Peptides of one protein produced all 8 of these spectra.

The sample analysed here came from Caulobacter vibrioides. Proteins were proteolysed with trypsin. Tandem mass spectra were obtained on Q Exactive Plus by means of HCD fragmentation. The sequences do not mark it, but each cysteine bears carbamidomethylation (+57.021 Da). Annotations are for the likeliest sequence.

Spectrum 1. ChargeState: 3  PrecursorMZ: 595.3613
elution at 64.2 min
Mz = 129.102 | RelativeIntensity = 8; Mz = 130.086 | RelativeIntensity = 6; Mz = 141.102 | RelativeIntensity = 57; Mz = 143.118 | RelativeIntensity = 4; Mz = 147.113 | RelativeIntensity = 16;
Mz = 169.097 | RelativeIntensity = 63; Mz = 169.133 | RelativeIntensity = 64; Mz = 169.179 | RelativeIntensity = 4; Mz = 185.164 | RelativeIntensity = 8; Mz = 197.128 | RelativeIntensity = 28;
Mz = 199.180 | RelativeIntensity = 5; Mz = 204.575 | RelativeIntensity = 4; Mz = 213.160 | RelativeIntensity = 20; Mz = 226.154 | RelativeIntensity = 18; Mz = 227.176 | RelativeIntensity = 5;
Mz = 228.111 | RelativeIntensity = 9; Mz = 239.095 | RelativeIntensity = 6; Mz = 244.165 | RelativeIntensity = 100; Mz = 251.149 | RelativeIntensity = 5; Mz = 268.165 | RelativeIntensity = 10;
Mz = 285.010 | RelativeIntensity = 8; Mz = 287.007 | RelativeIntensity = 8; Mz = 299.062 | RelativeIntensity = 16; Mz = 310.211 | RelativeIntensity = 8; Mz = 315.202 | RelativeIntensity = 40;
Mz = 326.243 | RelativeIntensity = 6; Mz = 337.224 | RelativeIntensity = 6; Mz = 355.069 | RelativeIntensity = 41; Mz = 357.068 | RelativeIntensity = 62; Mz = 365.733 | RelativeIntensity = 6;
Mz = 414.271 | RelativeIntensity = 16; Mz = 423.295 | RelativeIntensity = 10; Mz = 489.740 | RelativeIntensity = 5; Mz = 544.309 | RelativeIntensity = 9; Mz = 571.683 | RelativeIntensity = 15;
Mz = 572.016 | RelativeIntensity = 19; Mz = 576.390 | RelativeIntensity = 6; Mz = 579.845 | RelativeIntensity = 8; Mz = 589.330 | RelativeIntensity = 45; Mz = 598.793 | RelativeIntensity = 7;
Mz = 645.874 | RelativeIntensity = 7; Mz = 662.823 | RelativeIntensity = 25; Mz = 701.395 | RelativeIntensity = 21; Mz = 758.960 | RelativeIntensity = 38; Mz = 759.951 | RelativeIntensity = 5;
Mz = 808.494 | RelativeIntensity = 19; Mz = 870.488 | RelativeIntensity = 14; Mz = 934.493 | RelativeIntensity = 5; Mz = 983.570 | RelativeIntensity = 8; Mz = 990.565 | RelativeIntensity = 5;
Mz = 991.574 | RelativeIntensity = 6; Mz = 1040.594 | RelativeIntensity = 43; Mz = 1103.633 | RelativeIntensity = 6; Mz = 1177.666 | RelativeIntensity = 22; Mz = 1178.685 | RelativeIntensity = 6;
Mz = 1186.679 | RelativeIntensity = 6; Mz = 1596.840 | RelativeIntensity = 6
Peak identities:
- 147.113: y1 +K
- 244.165: y2 +P
- 315.202: y3 +A
- 414.271: y4 +V
- 870.488: y8
- 983.570: y9 +L
- 1040.594: y10 +G
- 1177.666: y11 +H
- 589.330: y11 2+
- 645.874: y12 2+ +I
- 758.960: y14 2+ +LL
- 808.494: y15 2+ +V
- 571.683: y16 3+ +P
- 169.097: b2 +AP
- 268.165: b3 +V
- 129.102: y1-H2O
- 130.086: y1-NH3
- 226.154: y2-H2O
- 141.102: a2
- 169.133: internal PV-CO
- 185.164: internal VL-CO
- 197.128: internal PV
- 199.180: internal LL-CO
- 213.160: internal VL
- 227.176: internal LL
- 251.149: internal IH
- 310.211: internal PVL
- 326.243: internal VLL
- 423.295: internal PVLL
- 572.016: y16 3+ 13C
Candidate sequences:
1. APVLLIHGLEDVIVAPK (99%)

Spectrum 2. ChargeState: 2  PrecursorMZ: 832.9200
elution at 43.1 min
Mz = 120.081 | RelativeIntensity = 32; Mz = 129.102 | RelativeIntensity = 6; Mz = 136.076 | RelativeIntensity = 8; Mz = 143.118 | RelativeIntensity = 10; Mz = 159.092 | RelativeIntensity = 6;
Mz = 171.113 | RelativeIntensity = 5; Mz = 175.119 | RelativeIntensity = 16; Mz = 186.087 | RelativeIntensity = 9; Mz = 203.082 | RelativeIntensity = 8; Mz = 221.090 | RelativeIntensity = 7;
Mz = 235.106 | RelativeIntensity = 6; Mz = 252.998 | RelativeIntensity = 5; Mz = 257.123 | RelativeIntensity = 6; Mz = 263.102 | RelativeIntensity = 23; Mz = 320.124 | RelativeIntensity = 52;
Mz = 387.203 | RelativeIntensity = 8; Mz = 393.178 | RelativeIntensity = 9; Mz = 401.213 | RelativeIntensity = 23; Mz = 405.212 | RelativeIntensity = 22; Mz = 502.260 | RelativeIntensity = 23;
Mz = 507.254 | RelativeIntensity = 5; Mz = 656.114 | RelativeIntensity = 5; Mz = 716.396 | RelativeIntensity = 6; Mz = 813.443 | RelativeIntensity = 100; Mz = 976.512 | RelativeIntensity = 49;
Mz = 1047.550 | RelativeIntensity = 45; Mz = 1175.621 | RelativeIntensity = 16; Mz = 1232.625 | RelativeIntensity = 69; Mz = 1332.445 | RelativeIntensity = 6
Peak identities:
- 175.119: y1 +R
- 401.213: y3 +PE
- 502.260: y4 +T
- 716.396: y6 +TL
- 813.443: y7 +P
- 976.512: y8 +Y
- 1047.550: y9 +A
- 1175.621: y10 +Q
- 1232.625: y11 +G
- 263.102: b2 +FD
- 320.124: b3 +G
- 235.106: a2
- 143.118: internal GI-CO
- 171.113: internal GI
- 186.087: internal GQ
- 257.123: internal GQA
- 120.081: Imm-F
- 136.076: Imm-Y
Candidate sequences:
1. FDGIGQAYPTLTPER (99%)

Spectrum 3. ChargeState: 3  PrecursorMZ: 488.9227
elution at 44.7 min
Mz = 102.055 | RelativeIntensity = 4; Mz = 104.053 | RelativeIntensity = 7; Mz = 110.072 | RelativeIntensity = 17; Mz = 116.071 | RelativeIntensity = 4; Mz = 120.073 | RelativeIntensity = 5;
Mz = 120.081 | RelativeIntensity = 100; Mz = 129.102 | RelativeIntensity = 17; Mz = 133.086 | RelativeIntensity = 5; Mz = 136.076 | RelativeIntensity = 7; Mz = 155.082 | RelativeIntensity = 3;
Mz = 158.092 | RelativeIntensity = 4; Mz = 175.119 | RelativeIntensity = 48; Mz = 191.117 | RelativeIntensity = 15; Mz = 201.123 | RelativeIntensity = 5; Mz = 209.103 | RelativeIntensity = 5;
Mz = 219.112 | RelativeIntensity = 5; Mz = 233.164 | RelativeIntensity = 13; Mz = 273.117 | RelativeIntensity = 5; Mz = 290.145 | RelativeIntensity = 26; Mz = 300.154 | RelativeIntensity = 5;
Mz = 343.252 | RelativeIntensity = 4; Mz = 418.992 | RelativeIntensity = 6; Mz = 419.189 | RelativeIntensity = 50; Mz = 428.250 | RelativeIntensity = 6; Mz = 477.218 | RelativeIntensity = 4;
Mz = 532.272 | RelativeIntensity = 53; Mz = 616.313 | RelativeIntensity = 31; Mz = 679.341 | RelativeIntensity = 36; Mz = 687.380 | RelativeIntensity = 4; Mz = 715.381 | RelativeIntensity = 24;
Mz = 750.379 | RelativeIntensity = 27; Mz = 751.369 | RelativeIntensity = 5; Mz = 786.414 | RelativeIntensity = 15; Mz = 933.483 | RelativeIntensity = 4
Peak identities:
- 175.119: y1 +R
- 290.145: y2 +D
- 419.189: y3 +E
- 532.272: y4 +I
- 679.341: y5 +F
- 750.379: y6 +A
- 428.250: b4
- 616.313: b6 +MG
- 715.381: b7 +V
- 786.414: b8 +A
- 933.483: b9 +F
- 158.092: y1-NH3
- 273.117: y2-NH3
- 687.380: a7
- 191.117: internal AF-CO
- 219.112: internal AF
- 300.154: internal GEL
- 102.055: Imm-E
- 104.053: Imm-M
- 120.081: Imm-F
Candidate sequences:
1. KGELMGVAFIEDR (99%)

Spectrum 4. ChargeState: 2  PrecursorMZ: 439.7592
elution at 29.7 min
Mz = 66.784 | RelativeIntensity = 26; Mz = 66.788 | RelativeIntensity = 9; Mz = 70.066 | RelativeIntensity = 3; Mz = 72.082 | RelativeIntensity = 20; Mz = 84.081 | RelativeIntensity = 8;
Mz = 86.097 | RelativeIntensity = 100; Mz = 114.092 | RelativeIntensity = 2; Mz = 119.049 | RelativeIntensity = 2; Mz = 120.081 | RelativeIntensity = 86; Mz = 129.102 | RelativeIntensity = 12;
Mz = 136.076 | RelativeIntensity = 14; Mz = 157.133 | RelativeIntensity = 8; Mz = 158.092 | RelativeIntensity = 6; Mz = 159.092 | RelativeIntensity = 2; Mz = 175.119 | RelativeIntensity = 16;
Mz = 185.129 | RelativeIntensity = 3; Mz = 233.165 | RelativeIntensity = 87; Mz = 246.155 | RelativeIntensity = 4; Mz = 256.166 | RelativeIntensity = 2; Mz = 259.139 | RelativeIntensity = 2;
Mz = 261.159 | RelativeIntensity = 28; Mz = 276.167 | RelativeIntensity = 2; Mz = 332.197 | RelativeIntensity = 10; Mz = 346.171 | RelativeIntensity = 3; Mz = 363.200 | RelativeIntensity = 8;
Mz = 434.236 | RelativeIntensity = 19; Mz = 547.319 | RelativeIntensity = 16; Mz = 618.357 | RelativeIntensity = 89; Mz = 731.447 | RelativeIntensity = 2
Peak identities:
- 175.119: y1 +R
- 276.167: y2 +T
- 363.200: y3 +S
- 434.236: y4 +A
- 547.319: y5 +L
- 618.357: y6 +A
- 731.447: y7 +I
- 261.159: b2 +FI
- 332.197: b3 +A
- 158.092: y1-NH3
- 259.139: y2-NH3
- 346.171: y3-NH3
- 233.165: a2
- 157.133: internal IA-CO
- 185.129: internal IA
- 256.166: internal ALA
- 86.097: Imm-L/I
- 120.081: Imm-F
Candidate sequences:
1. FIALASTR (99%)

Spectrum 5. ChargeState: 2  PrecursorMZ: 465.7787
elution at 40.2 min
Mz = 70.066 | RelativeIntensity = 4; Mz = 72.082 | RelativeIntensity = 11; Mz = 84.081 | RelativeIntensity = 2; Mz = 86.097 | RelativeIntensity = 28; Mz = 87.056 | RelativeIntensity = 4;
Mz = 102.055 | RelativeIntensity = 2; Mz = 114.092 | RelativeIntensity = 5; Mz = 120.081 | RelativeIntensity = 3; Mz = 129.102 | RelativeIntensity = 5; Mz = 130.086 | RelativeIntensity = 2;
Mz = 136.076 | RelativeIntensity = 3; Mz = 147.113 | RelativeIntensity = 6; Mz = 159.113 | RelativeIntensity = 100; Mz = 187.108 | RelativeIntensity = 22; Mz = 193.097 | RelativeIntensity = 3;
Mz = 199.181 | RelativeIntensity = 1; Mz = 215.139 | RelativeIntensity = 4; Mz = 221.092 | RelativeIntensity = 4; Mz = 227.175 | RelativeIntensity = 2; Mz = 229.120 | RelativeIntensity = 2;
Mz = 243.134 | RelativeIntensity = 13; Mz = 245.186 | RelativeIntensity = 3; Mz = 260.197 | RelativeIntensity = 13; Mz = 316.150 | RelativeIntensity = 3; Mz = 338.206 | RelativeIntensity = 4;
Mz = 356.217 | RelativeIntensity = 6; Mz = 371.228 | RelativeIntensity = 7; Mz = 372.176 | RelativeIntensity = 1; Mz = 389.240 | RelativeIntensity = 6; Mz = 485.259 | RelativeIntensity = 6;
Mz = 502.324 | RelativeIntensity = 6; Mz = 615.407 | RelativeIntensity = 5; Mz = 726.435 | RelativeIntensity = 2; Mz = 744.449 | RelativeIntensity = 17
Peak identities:
- 147.113: y1 +K
- 260.197: y2 +L
- 389.240: y3 +E
- 502.324: y4 +I
- 615.407: y5 +L
- 744.449: y6 +E
- 187.108: b2 +SV
- 316.150: b3 +E
- 129.102: y1-H2O
- 130.086: y1-NH3
- 371.228: y3-H2O
- 726.435: y6-H2O
- 159.113: a2
- 199.181: internal LI-CO
- 215.139: internal EL-CO
- 227.175: internal LI
- 229.120: internal VE
- 243.134: internal EL
- 338.206: internal ELI-H2O
- 356.217: internal ELI
- 485.259: internal ELIE
- 72.082: Imm-V
- 84.081: Imm-K-NH3
- 86.097: Imm-L/I
- 102.055: Imm-E
Candidate sequences:
1. SVELIELK (99%)

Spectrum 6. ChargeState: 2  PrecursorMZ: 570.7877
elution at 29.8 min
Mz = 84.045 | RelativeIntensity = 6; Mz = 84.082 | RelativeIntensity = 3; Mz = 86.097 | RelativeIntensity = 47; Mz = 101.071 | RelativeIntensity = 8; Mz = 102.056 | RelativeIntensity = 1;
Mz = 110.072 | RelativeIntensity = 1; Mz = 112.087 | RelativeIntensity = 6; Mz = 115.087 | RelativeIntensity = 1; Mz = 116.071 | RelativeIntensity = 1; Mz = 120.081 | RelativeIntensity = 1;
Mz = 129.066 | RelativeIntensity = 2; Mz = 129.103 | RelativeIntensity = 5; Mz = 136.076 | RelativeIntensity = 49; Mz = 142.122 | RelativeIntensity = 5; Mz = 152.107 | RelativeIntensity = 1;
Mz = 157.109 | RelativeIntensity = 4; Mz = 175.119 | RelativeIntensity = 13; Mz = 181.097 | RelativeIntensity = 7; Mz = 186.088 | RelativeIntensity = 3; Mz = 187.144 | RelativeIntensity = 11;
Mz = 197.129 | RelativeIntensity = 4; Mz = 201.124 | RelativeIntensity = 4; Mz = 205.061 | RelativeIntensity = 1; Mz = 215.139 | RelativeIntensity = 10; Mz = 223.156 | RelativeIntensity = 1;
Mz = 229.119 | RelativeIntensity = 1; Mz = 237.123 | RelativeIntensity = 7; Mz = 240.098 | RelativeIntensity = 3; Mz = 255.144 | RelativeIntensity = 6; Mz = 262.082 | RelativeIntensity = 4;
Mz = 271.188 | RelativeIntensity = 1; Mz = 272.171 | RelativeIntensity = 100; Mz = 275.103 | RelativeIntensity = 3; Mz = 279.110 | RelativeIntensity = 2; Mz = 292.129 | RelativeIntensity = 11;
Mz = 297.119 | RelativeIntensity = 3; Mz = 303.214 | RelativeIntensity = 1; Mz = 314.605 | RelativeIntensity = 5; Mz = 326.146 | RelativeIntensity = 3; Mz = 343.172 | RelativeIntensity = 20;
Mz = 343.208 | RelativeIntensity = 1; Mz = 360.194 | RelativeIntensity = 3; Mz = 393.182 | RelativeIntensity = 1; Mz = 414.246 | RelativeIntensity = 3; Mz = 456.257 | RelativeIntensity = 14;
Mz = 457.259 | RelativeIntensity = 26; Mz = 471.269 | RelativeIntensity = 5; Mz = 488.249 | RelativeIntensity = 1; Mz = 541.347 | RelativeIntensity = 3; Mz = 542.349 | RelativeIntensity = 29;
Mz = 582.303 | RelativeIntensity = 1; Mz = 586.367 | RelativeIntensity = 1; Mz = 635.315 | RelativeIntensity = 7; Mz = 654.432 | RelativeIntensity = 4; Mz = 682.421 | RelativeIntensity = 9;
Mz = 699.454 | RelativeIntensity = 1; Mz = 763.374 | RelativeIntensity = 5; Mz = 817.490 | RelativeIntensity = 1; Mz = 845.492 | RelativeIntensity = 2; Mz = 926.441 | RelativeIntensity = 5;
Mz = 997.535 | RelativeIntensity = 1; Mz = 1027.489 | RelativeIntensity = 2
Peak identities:
- 175.119: y1 +R
- 272.171: y2 +P
- 488.249: y4 +TD
- 635.315: y5 +F
- 763.374: y6 +Q
- 926.441: y7 +Y
- 1027.489: y8 +T
- 215.139: b2 +LT
- 157.109: y1-H2O
- 255.144: y2-NH3
- 197.129: b2-H2O
- 360.194: b3-H2O
- 187.144: a2
- 292.129: internal YQ
- 84.045: Imm-Q-NH3
- 86.097: Imm-L/I
- 101.071: Imm-Q
- 112.087: Imm-R-NH3
- 120.081: Imm-F
- 136.076: Imm-Y
Candidate sequences:
1. LTYQFTDPR (99%)

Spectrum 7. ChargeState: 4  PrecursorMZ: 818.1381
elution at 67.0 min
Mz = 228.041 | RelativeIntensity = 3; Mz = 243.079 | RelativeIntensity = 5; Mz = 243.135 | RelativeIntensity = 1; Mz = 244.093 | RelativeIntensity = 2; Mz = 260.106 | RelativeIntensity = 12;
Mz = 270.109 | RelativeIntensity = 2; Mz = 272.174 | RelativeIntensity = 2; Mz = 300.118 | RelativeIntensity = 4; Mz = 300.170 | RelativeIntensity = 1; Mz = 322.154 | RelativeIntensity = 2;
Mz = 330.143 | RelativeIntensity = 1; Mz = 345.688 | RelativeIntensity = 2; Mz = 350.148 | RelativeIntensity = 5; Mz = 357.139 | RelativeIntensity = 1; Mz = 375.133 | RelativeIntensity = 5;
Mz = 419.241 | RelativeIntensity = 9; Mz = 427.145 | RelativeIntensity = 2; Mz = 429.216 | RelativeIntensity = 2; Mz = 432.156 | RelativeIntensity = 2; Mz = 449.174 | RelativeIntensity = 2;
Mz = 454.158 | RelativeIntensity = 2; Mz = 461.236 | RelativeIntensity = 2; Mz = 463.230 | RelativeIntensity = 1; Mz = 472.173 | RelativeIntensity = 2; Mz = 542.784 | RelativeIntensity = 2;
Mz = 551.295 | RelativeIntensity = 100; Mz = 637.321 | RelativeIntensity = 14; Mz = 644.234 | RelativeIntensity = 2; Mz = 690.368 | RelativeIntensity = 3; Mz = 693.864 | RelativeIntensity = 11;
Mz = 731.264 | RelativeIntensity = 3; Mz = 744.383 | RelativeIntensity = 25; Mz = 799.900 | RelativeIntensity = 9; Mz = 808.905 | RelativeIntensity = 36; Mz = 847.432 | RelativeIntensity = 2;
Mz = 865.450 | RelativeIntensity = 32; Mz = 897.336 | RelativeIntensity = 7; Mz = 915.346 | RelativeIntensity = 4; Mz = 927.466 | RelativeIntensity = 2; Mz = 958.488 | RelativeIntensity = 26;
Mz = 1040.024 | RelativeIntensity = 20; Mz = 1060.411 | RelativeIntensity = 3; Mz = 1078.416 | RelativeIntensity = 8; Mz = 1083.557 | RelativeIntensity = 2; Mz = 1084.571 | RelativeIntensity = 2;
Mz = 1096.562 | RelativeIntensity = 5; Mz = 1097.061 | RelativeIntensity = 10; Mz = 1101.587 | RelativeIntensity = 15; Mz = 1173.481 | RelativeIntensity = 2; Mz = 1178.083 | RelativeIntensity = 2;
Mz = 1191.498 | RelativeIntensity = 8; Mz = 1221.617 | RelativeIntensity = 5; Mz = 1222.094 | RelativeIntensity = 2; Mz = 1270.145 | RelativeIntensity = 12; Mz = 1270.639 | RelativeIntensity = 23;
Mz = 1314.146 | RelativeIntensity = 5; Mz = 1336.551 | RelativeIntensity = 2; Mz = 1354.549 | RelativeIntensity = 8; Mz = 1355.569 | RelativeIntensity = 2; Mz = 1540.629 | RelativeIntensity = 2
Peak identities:
- 419.241: y3 +MLR
- 690.368: y5 +RD
- 345.688: y5 2+
- 1101.587: y9
- 551.295: y9 2+
- 637.321: y11 2+ +GD
- 693.864: y12 2+ +I
- 744.383: y13 2+ +T
- 808.905: y14 2+ +E
- 865.450: y15 2+ +L
- 958.488: y16 2+ +W
- 1040.024: y17 2+ +Y
- 1096.562: y18 2+ +L
- 1178.083: y19 2+ +Y
- 1221.617: y20 2+ +S
- 1270.145: y21 2+ +P
- 260.106: b2 +MQ
- 375.133: b3 +D
- 432.156: b4 +G
- 644.234: b6 +PD
- 731.264: b7 +S
- 915.346: b9 +PS
- 1078.416: b10 +Y
- 1191.498: b11 +L
- 1354.549: b12 +Y
- 1540.629: b13 +W
- 1083.557: y9-H2O
- 1084.571: y9-NH3
- 542.784: y9-NH3 2+
- 799.900: y14-H2O 2+
- 243.079: b2-NH3
- 897.336: b9-H2O
- 1060.411: b10-H2O
- 1173.481: b11-H2O
- 1336.551: b12-H2O
- 243.135: internal LE
- 244.093: internal QD
- 270.109: internal DGP
- 272.174: internal WL-CO
- 300.118: internal PDS
- 300.170: internal WL
- 322.154: internal YW-CO
- 350.148: internal YW
- 357.139: internal GPDS
- 429.216: internal WLE
- 461.236: internal PSYL
- 1097.061: y18 2+ 13C
- 1270.639: y21 2+ 13C
Candidate sequences:
1. MQDGPDSPSYLYWLETIGDPAKDRDMLR (99%)

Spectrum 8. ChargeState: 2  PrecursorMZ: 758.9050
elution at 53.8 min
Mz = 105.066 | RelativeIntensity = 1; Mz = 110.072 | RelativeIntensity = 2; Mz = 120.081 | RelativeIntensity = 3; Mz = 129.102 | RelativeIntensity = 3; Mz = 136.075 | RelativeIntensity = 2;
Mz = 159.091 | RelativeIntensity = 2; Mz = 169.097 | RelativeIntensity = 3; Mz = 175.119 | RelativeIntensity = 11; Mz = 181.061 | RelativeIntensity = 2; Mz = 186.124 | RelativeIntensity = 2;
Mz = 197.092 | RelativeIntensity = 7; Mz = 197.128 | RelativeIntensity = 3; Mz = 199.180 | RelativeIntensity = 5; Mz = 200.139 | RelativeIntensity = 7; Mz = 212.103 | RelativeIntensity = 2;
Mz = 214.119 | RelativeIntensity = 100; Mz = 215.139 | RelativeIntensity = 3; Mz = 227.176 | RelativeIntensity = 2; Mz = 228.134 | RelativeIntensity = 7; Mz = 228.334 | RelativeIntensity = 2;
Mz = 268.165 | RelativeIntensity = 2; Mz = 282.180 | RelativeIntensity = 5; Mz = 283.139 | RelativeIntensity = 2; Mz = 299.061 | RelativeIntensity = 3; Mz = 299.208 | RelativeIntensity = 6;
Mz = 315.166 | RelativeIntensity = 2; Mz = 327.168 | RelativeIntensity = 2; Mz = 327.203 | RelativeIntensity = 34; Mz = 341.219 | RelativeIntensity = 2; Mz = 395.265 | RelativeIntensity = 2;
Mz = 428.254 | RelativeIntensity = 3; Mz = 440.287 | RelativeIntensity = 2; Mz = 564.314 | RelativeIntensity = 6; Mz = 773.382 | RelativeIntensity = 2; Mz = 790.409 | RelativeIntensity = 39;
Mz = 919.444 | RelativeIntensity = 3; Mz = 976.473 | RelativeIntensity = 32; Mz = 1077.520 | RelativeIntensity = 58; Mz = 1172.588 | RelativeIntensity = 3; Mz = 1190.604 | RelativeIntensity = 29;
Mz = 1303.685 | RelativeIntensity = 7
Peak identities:
- 175.119: y1 +R
- 564.314: y4 +LFE
- 790.409: y6 +PE
- 919.444: y7 +E
- 976.473: y8 +G
- 1077.520: y9 +T
- 1190.604: y10 +L
- 1303.685: y11 +I
- 214.119: b2 +VN
- 327.203: b3 +I
- 440.287: b4 +L
- 773.382: y6-NH3
- 1172.588: y10-H2O
- 197.092: b2-NH3
- 186.124: a2
- 299.208: a3
- 197.128: internal LT-H2O
- 199.180: internal IL-CO
- 200.139: internal NI-CO
- 215.139: internal LT
- 227.176: internal IL
- 228.134: internal NI
- 341.219: internal NIL
- 120.081: Imm-F
Candidate sequences:
1. VNILTGEPELFER (99%)

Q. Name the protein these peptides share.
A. Acylamino-acid-releasing enzyme (CCNA_03839, A0A0H3CEH6).

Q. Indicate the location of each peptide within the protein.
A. FIALASTR (52-59), VNILTGEPELFER (194-206), KGELMGVAFIEDR (318-330), LTYQFTDPR (331-339), FDGIGQAYPTLTPER (392-406), MQDGPDSPSYLYWLETIGDPAKDRDMLR (561-588), APVLLIHGLEDVIVAPK (601-617), SVELIELK (632-639).

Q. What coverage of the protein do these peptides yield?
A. Of the 667 residues in the protein, the peptides cover 111, or 17%.